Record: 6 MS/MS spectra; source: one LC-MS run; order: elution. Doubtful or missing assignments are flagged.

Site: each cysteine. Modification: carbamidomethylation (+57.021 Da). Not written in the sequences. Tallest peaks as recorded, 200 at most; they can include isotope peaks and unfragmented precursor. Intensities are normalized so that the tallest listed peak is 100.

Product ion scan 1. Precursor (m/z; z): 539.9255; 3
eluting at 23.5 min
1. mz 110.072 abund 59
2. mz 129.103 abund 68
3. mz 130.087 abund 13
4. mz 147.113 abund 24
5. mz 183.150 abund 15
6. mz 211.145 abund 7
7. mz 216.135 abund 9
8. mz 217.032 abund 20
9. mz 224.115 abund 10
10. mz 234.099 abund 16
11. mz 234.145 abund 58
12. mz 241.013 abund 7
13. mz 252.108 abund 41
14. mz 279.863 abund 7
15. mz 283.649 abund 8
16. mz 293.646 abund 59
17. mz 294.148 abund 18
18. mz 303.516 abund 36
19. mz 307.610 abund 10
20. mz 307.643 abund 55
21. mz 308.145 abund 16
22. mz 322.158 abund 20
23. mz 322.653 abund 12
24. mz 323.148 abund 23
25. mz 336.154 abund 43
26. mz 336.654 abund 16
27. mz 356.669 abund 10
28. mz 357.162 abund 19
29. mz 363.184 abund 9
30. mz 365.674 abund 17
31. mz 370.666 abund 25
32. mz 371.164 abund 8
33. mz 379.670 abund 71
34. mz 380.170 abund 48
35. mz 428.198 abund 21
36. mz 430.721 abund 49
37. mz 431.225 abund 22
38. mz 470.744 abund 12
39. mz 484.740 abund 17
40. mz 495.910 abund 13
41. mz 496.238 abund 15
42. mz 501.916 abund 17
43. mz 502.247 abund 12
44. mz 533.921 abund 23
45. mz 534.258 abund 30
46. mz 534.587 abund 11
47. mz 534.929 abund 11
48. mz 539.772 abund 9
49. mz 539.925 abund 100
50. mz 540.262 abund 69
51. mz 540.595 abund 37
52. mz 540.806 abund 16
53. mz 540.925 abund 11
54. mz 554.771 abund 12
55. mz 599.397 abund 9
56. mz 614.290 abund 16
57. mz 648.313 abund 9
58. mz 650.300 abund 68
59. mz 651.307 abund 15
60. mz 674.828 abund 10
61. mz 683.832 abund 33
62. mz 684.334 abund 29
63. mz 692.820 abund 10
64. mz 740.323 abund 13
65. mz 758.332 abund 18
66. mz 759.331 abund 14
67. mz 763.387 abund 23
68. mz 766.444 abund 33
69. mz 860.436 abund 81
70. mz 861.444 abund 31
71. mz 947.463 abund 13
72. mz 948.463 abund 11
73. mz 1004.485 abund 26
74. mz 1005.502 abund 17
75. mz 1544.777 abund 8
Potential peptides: none found

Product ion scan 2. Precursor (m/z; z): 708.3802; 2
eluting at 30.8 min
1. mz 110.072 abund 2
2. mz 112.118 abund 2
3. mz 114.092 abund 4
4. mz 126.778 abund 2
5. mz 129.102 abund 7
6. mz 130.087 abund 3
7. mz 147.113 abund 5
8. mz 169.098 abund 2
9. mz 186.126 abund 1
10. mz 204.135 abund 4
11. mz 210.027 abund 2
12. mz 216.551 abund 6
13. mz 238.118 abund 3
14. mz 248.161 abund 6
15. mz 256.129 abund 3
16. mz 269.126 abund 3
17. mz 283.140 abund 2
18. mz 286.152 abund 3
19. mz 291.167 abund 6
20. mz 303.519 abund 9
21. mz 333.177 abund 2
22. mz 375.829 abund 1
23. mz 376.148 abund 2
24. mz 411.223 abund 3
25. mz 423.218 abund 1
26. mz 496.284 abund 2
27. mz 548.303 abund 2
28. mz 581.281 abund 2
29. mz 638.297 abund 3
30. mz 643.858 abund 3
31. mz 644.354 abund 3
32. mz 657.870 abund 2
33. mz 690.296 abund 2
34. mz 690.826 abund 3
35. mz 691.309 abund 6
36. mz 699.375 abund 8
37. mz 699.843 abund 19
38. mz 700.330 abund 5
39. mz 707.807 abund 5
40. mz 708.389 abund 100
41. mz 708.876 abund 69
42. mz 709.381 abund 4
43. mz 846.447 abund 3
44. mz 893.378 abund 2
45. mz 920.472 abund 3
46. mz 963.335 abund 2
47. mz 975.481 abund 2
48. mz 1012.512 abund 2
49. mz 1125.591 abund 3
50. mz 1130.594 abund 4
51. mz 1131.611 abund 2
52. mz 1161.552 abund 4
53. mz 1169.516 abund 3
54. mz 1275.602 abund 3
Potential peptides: {"Q[+0.9840]RPIPSSTSGLSGK": "confident"}
Theoretical neutral mass: 1414.7416 Da
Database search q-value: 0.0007
Ion assignments: precursor-H2O++ = 699.375, y1-H2O+ = 129.102, y3+ = 291.167, y1+ = 147.113, y2+ = 204.135, y10+ = 920.472, b2+ = 286.152, b2-NH3+ = 269.126, y13++ 13C = 644.354, y1-NH3+ = 130.087, y13++ = 643.858, b11+ = 1125.591, b4+ = 496.284, b10+ = 1012.512, y6+ = 548.303, y2-H2O+ = 186.126

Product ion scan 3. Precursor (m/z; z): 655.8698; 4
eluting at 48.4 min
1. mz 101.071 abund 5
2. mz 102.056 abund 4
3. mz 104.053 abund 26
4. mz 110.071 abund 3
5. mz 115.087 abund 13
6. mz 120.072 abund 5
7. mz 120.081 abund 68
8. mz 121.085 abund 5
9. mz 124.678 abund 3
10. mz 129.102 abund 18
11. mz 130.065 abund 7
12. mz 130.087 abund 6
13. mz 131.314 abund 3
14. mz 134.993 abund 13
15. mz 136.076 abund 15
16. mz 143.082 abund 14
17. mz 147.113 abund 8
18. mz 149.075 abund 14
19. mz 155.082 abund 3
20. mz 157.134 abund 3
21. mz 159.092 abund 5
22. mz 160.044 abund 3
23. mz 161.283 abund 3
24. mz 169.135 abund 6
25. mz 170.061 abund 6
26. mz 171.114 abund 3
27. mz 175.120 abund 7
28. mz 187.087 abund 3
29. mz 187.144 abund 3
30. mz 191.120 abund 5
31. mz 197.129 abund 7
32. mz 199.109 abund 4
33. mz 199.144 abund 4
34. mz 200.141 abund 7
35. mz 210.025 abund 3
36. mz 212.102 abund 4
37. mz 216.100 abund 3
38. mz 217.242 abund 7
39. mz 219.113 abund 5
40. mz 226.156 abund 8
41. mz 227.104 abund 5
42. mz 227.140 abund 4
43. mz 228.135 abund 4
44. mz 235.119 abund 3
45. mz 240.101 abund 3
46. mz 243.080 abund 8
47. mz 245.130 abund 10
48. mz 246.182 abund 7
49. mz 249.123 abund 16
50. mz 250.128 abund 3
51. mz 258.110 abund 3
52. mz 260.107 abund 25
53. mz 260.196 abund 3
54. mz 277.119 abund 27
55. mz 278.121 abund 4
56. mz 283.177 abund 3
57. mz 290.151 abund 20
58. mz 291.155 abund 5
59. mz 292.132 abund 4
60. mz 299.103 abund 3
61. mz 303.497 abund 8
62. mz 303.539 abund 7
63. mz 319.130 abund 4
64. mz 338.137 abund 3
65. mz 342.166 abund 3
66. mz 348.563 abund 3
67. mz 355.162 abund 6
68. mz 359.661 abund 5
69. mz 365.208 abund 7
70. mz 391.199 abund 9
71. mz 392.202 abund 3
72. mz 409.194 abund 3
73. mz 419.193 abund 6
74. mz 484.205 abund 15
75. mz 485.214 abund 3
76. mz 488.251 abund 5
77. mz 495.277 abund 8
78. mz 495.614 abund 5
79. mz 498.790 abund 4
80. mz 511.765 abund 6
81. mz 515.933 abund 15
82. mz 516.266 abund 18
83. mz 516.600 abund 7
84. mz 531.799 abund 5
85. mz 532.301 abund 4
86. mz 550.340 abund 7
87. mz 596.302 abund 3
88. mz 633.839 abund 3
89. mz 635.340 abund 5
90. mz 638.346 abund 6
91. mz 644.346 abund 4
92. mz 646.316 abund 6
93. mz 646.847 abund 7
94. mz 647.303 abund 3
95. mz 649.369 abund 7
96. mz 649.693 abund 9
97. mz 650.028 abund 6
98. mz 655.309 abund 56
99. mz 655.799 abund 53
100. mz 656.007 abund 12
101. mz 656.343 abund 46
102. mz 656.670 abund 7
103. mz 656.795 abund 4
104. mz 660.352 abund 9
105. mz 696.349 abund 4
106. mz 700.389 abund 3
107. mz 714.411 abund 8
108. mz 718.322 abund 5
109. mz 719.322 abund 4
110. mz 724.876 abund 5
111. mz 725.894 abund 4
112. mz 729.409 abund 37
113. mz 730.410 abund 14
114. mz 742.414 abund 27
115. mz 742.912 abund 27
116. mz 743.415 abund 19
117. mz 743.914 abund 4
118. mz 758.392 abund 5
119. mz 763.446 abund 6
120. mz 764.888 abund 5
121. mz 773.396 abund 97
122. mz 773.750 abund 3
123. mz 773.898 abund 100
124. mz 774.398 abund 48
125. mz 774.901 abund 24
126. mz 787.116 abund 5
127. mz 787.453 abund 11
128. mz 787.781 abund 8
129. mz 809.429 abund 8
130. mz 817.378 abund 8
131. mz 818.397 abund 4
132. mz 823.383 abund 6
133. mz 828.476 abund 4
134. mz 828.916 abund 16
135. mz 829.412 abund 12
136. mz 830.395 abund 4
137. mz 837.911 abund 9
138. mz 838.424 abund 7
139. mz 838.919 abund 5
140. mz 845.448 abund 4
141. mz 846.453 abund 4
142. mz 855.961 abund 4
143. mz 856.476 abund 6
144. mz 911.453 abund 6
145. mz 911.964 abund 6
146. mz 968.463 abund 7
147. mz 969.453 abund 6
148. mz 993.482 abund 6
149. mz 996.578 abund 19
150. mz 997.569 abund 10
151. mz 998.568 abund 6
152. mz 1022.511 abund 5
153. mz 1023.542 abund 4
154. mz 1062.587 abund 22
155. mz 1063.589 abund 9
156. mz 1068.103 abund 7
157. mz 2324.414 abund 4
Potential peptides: {"MQPKPNIVDLPVYQPGKPIEEVK picked at isotope +1": "fairly confident"}
Theoretical neutral mass: 2618.4142 Da
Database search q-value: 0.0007
Ion assignments: y13++ 13C = 742.912, y13++ = 742.414, immonium M = 104.053, b2+ = 260.107, y13++ 13C2 = 743.415, y9+ = 996.578, y1-H2O+ = 129.102, immonium Y = 136.076, y21+++ = 787.453, y21+++ 13C = 787.781, y6+ = 714.411, y1+ = 147.113, b2-NH3+ = 243.080, y13+++ = 495.277, b7+ = 809.429, y2+ = 246.182, y19++ = 1068.103, y15++ = 856.476, y1-NH3+ = 130.087, y13+++ 13C = 495.614, immonium Q = 101.071, y11-H2O++ = 635.340, y13++ 13C3 = 743.914, immonium E = 102.056, y9++ = 498.790, y11++ = 644.346, b9+ = 1023.542, b6+ = 696.349

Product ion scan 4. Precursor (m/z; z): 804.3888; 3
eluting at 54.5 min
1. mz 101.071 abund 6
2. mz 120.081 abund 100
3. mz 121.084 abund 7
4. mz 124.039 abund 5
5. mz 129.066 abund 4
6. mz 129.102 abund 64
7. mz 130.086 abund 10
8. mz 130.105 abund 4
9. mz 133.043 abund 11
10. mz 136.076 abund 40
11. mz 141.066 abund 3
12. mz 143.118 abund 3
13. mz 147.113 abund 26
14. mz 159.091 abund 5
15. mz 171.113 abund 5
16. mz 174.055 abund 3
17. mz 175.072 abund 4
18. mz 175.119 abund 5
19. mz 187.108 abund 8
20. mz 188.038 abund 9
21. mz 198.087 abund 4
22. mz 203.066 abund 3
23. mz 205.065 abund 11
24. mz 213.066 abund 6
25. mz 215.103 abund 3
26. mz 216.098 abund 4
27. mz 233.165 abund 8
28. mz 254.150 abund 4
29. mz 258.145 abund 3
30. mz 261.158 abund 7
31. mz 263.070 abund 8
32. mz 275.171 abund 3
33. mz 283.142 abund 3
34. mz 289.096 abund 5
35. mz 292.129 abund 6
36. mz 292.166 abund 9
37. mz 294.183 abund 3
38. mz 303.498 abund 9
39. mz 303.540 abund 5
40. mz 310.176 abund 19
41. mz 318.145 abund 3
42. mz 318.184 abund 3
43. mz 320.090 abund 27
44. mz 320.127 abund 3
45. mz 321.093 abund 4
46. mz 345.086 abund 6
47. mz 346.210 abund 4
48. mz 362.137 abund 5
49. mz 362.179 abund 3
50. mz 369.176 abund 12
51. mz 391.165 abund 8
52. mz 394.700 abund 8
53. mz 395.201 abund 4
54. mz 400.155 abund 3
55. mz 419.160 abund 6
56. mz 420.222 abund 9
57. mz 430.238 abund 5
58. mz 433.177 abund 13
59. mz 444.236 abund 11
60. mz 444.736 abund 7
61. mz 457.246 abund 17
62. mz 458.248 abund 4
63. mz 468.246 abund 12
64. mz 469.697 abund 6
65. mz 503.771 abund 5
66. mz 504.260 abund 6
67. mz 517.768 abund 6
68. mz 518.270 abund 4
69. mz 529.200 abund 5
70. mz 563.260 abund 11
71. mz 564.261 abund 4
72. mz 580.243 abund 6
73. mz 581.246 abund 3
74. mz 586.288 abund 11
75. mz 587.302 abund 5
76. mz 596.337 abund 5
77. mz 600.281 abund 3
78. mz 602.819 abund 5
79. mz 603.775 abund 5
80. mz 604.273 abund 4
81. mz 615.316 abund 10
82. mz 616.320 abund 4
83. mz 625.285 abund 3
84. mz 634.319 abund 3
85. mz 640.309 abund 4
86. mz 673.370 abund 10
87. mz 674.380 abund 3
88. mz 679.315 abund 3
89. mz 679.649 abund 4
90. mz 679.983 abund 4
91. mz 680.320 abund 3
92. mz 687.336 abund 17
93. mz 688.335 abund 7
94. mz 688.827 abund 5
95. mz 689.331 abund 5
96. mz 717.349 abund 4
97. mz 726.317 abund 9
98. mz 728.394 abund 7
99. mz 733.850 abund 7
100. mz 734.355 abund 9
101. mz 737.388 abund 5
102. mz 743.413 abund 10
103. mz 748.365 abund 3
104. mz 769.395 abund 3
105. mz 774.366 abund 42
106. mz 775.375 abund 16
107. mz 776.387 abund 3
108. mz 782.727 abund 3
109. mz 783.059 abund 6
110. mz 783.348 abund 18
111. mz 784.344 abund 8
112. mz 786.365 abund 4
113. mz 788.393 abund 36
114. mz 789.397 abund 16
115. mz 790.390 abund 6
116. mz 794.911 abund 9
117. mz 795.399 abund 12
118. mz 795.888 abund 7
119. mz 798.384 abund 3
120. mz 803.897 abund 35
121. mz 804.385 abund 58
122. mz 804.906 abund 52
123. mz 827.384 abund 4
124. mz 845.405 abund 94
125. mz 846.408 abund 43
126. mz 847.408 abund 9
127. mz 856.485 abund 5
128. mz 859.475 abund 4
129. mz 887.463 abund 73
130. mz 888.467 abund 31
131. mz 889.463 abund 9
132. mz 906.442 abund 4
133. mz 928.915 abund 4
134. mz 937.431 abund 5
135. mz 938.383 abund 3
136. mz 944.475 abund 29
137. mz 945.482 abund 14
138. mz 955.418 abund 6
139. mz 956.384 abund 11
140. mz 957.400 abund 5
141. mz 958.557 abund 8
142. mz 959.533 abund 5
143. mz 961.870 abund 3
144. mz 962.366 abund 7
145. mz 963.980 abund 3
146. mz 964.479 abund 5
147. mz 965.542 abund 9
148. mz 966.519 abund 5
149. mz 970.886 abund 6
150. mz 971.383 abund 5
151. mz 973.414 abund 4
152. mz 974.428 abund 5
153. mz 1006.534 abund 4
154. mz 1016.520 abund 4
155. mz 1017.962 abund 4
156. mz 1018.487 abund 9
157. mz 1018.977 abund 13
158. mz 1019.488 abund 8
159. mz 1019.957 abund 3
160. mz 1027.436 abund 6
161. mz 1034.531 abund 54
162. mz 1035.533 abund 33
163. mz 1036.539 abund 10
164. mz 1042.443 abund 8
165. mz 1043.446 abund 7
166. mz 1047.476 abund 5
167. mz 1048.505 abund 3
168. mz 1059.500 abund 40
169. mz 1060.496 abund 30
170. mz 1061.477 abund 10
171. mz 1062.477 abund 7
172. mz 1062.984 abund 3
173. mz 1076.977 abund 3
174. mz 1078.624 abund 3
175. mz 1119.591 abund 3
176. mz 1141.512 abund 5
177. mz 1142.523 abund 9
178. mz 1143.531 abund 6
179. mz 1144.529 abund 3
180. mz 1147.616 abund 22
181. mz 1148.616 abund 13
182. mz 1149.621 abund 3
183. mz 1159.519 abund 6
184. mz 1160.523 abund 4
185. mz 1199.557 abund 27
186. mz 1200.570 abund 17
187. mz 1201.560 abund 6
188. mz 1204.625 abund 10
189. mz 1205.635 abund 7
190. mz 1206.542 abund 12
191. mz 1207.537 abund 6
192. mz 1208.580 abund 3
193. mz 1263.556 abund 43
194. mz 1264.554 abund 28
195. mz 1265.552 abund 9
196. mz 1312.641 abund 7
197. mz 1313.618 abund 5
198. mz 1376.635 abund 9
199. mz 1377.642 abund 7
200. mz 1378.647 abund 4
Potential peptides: {"AGYKPGVDVFLGM[+15.9949]DVASTEFYK picked at isotope +1": "fairly confident"}
Theoretical neutral mass: 2409.1562 Da
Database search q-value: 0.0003
Ion assignments: immonium F = 120.081, y7+ = 845.405, b9+ = 887.463, y1-H2O+ = 129.102, b10+ = 1034.531, y7+ 13C = 846.408, y11+ = 1263.556, y6+ = 774.366, immonium Y = 136.076, y9+ = 1059.500, b8+ = 788.393, b10+ 13C = 1035.533, b9+ 13C = 888.467, y9+ 13C = 1060.496, y8+ = 944.475, y11+ 13C = 1264.554, y11-CH4SO+ = 1199.557, int. GM[+15.9949]D = 320.090, y1+ = 147.113, b11+ = 1147.616, y2+ = 310.176, y11-CH4SO+ 13C = 1200.570, y3+ = 457.246, y5+ = 687.336, b8+ 13C = 789.397, y6+ 13C = 775.375, y8+ 13C = 945.482, b11+ 13C = 1148.616, int. LGM[+15.9949]D = 433.177, int. PGVDV = 468.246, int. PGVD = 369.176, y10+ = 1206.542, y4+ = 586.288, int. GM[+15.9949] = 205.065, b9++ = 444.236, b7+ = 673.370, int. PGVDVF = 615.316, y1-NH3+ = 130.086, b12+ = 1204.625, b10+ 13C2 = 1036.539, y11+ 13C2 = 1265.552, y7+ 13C2 = 847.408, y2-H2O+ = 292.166, b4+ = 420.222, y12+ = 1376.635, b9+ 13C2 = 889.463, b14++ 13C = 734.355, b8++ = 394.700, int. VD-CO = 187.108, int. M[+15.9949]D = 263.070, int. FL-CO = 233.165, y12-CH4SO+ = 1312.641, b14++ = 733.850, b12+ 13C = 1205.635, b9++ 13C = 444.736, y12+ 13C = 1377.642, y5+ 13C = 688.335, immonium F 13C = 121.084, int. FL = 261.158, b3+ = 292.129, int. GM[+15.9949]DV = 419.160, y10+ 13C = 1207.537, precursor-CH4SO+++ 13C = 783.059, a2+ = 101.071, b10++ = 517.768, y12++ 13C = 689.331, int. M[+15.9949]DV = 362.137, y10++ = 603.775, int. LG = 171.113, y12++ = 688.827, b12++ = 602.819, a10+ = 1006.534, y3+ 13C = 458.248, int. GM[+15.9949]D 13C = 321.093, y1-H2O+ 13C = 130.105, y10++ 13C = 604.273, b8++ 13C = 395.201, b10++ 13C = 518.270, int. PGV = 254.150, b10-H2O+ = 1016.520, int. PGVDVF 13C = 616.320, b2+ = 129.066, y12+ 13C2 = 1378.647, b11+ 13C2 = 1149.621, int. VD = 215.103, int. FLG = 318.184, precursor-NH3+++ = 798.384, precursor-CH4SO+++ = 782.727, int. VAS = 258.145, int. LG-CO = 143.118

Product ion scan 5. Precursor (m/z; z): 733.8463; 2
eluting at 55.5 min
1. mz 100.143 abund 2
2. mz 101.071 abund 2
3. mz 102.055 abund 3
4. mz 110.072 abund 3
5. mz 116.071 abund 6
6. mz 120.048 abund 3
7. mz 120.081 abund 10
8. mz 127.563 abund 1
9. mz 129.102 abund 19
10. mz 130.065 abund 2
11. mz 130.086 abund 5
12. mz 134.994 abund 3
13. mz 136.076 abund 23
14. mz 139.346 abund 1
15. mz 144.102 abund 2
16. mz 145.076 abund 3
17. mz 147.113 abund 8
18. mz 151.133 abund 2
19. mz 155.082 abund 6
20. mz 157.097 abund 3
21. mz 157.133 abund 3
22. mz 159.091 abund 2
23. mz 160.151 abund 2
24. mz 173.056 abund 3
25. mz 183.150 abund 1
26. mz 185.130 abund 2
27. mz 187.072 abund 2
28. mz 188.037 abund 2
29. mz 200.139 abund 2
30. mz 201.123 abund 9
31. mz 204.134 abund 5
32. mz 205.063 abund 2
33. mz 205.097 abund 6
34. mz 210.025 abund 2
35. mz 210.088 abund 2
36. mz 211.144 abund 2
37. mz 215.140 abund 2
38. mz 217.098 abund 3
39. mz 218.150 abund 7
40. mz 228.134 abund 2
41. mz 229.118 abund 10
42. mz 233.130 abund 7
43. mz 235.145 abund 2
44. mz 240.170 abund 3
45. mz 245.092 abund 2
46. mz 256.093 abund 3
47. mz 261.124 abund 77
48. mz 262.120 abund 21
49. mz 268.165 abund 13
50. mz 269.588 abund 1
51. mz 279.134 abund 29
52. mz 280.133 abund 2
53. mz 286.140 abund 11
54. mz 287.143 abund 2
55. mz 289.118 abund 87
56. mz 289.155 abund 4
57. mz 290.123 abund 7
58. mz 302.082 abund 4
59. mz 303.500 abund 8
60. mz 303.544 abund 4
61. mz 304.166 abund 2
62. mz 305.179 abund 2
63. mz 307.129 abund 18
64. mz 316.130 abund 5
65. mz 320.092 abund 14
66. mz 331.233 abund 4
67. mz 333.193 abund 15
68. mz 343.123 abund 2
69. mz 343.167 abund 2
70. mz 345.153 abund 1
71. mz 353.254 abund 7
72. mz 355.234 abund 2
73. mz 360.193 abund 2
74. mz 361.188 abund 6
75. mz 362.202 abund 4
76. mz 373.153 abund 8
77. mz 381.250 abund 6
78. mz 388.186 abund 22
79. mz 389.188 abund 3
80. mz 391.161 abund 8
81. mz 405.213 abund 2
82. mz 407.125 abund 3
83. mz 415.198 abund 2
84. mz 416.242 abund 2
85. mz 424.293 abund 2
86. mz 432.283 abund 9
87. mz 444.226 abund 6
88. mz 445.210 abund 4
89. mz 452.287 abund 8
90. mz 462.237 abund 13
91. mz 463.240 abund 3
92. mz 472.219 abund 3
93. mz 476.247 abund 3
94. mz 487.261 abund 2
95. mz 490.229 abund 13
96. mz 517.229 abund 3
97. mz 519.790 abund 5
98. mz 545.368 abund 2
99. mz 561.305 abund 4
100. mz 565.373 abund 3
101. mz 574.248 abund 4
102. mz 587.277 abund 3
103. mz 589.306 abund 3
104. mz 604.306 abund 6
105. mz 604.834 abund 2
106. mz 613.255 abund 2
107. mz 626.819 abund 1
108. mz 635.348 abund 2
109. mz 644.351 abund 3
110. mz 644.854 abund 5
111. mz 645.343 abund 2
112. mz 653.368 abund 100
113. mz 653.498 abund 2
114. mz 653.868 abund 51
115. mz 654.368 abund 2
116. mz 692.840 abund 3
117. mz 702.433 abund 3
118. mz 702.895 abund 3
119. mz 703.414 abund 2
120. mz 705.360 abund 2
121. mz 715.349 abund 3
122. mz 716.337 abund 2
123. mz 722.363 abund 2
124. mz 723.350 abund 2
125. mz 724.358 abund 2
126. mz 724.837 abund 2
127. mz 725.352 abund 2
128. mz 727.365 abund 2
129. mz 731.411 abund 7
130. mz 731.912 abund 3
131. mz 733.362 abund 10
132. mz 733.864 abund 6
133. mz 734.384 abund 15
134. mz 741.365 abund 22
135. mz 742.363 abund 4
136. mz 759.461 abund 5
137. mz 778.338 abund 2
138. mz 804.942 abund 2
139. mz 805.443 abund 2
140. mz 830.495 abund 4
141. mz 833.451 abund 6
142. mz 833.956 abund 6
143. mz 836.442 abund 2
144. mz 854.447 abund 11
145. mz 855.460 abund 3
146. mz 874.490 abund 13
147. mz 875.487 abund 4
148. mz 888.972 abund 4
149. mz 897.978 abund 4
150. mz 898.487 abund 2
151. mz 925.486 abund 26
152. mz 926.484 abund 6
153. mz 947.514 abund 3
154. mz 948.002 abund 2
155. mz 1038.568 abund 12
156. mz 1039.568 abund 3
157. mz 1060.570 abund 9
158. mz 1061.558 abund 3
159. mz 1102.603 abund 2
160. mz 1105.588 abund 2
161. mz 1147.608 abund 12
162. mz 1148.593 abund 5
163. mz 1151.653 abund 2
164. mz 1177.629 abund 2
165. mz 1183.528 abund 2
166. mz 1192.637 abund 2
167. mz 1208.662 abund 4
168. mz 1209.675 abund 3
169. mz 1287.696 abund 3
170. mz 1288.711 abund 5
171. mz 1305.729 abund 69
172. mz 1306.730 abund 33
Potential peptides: {"DGM[+15.9949]SWDDVITLAK": "fairly confident"}
Theoretical neutral mass: 1465.6759 Da
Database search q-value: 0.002
Peptide ends: one end was not made by the enzyme
Ion assignments: y1-H2O+ = 129.102, b3+ = 320.092, y8+ = 874.490, y10+ = 1147.608, y4+ = 432.283, y9+ = 1060.570, y2-NH3+ = 201.123, y1+ = 147.113, y2+ = 218.150, y7+ = 759.461, y1-NH3+ = 130.086, y3+ = 331.233, b3-H2O+ = 302.082, y8+ 13C = 875.487, b2+ = 173.056, b4+ = 407.125, b3-CH4SO+ = 256.093, y5+ = 545.368, immonium W = 159.091, b4-CH4SO+ = 343.123, y2-H2O+ = 200.139, precursor-H2O++ = 724.837

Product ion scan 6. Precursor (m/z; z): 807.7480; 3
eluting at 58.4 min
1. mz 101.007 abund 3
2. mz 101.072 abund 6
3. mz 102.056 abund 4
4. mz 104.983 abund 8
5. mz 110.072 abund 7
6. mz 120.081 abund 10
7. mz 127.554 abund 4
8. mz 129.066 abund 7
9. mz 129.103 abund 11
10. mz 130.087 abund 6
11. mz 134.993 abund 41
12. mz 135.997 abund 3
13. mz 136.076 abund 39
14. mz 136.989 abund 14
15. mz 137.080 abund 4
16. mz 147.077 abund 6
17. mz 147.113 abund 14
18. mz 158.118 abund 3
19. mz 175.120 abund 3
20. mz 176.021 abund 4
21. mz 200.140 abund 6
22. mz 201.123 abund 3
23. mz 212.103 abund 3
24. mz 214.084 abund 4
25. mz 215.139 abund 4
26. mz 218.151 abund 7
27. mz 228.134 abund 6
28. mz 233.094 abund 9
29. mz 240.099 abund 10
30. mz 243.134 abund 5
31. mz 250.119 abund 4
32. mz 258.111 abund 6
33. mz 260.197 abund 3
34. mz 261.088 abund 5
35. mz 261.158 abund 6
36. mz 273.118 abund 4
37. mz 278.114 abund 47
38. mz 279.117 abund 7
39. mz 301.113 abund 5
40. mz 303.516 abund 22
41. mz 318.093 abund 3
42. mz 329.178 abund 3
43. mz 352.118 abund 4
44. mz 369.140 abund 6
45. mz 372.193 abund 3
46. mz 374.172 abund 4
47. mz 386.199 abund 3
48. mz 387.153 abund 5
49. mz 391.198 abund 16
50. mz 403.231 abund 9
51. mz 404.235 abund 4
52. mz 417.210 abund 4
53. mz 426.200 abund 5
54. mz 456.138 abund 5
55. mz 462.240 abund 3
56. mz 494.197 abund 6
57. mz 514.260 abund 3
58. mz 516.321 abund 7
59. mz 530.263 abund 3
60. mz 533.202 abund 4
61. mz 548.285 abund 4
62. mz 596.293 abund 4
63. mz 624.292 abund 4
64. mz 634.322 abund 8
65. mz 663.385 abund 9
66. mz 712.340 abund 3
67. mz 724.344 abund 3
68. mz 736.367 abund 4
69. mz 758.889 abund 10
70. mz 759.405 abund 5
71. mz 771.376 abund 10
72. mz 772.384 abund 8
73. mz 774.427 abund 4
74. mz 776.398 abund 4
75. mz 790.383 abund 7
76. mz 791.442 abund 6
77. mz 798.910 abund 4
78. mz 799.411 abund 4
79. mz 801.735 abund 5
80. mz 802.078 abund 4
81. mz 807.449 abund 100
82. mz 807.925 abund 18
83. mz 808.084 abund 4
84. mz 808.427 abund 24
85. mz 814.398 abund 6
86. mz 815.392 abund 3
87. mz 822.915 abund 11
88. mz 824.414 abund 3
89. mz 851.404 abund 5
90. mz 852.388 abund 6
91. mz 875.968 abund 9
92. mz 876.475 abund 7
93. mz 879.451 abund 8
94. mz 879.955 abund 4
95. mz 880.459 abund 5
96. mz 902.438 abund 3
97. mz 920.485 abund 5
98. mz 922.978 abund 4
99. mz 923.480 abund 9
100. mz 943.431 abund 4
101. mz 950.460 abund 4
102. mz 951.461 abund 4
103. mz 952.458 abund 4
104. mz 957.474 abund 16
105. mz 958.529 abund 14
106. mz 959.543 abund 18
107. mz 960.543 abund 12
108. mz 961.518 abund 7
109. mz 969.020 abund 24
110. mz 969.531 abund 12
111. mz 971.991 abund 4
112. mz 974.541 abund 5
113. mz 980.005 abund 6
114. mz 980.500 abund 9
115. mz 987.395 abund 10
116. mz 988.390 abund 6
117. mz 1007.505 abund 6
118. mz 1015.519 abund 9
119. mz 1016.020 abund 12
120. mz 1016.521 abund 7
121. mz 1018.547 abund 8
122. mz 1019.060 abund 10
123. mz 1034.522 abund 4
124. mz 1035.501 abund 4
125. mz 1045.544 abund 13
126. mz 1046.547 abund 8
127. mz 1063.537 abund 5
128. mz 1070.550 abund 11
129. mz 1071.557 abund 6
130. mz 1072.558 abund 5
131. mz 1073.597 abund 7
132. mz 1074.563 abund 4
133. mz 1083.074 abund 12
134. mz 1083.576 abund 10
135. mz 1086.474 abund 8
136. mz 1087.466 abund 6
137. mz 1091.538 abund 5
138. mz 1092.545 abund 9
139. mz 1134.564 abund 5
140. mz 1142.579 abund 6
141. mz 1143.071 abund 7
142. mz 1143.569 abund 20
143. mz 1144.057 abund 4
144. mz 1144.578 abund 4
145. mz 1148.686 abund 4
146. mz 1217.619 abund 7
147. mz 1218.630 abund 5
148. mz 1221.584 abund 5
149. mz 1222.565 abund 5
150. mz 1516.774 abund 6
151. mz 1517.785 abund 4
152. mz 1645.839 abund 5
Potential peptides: {"YNLAN[+0.9840]SIKADLFLSVHANSNTK": "leaning"}
Ion assignments: b2+ = 278.114, immonium Y = 136.076, y9+ = 957.474, b3+ = 391.198, y1+ = 147.113, y10+ = 1070.550, y1-H2O+ = 129.103, y7+ = 771.376, immonium F = 120.081, y14++ = 758.889, y18++ = 980.500, y7+ 13C = 772.384, y6+ = 634.322, immonium H = 110.072, y11+ = 1217.619, b2+ 13C = 279.117, y1-NH3+ = 130.087, y19-NH3++ = 1007.505, y10+ 13C = 1071.557, y14+ = 1516.774, a10+ = 1063.537, b10+ = 1091.538, b2-NH3+ = 261.088, y11+ 13C = 1218.630, y10+ 13C2 = 1072.558, precursor-H2O+++ = 801.735, y14+ 13C = 1517.785, immonium Y 13C = 137.080, b14++ = 776.398, y18-NH3++ = 971.991, int. ANS = 273.118, b3-NH3+ = 374.172, a2+ = 250.119, b4+ = 462.240

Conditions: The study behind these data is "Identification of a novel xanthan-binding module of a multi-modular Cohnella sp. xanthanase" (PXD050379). The sample derives from Cohnella sp. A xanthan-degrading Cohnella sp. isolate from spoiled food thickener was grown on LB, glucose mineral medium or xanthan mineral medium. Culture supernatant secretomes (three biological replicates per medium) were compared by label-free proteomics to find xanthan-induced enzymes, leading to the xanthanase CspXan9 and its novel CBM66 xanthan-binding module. Conditions of this sample: strain: 56 VKM B-36720; genome: JAZDQE000000000; material: culture supernatant (secretome); extract: in-gel tryptic digest. Proteins were cut into peptides with trypsin. MS2 spectra: HCD, acquired on Q Exactive HF.